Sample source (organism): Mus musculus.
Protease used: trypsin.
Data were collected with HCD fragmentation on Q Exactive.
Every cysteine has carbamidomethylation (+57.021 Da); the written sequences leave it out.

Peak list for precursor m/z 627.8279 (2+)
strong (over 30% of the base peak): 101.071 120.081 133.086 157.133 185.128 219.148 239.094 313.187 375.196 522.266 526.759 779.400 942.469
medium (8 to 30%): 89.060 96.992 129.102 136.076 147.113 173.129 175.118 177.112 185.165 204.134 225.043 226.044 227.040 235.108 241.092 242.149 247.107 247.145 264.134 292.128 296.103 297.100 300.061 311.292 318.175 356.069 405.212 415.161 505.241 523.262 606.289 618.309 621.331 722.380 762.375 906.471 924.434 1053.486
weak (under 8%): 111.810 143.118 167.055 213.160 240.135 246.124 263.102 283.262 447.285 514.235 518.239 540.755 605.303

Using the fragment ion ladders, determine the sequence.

Precursor neutral mass is 1253.641 Da (m/z 627.8279, charge state 2+).

Reading from the C-terminal end, the y series starts at water plus a proton (19.018):
y1 147.113: +128.095 = K
y2 204.134: +57.021 = G
y3 318.175: +114.041 = N
y4 375.196: +57.021 = G
y5 522.266: +147.070 = F
y6 621.331: +99.065 = V
y7 722.380: +101.049 = T
y8 779.400: +57.020 = G
y9 942.469: +163.069 = Y
Intact peptide (MH+) less the final y ion: 312.18 = an open gap

The b ions, taken from the N-terminus, build up from a proton (1.007):
b2 185.128: +184.121 = a gap, perhaps A + L/I
b3 313.187: +128.059 = Q

These steps get as far as {184.121}QYGTVFGNGK, leaving the gaps open.

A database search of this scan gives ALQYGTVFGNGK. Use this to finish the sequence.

AL accounts for the 184.121 gap (calc. 184.121).
Whole peptide: calculated 1253.640 Da, measured 1253.641.

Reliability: 99%
Peak annotations: 101.071 [Imm-Q]; 120.081 [Imm-F]; 129.102 [y1-H2O]; 136.076 [Imm-Y]; 147.113 [y1]; 157.133 [a2]; 185.128 [b2]; 204.134 [y2]; 219.148 [int. VF-CO]; 242.149 [int. LQ]; 247.145 [int. VF]; 264.134 [int. QY-CO]; 292.128 [int. QY]; 313.187 [b3]; 318.175 [y3]; 375.196 [y4]; 405.212 [int. LQY]; 505.241 [y5-NH3]; 522.266 [y5]; 526.759 [y10-H2O++]; 621.331 [y6]; 722.380 [y7]; 762.375 [y8-NH3]; 779.400 [y8]; 942.469 [y9]; 1053.486 [y10-NH3]